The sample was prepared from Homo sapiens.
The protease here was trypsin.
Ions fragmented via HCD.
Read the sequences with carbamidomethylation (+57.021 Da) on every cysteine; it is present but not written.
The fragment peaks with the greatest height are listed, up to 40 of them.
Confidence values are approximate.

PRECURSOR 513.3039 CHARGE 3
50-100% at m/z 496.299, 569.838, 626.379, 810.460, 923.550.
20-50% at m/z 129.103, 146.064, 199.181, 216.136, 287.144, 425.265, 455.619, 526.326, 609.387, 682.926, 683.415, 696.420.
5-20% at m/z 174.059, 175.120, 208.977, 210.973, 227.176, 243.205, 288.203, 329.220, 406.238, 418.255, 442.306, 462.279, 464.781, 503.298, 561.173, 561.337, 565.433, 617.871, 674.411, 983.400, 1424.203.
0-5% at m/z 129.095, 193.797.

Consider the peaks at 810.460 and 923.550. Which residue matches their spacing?
The residue mass of leucine or isoleucine (L/I) is 113.084, which matches the gap of 113.090.

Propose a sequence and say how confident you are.
* [+42.0106]-MLLSKINSLAHLR (99%)

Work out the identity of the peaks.
mz,ion
175.120,y1 +R
288.203,y2 +L
425.265,y3 +H
496.299,y4 +A
609.387,y5 +L
696.420,y6 +S
810.460,y7 +N
923.550,y8 +I
462.279,y8++
526.326,y9++ +K
569.838,y10++ +S
626.379,y11++ +L
682.926,y12++ +L
455.619,y12+++
174.059,b1 +[+42.0106]-M
287.144,b2 +L
617.871,y11-NH3++
674.411,y12-NH3++
146.064,a1
199.181,int(LL-CO)
216.136,int(SK)
227.176,int(LL)
329.220,int(LSK)
442.306,int(LLSK)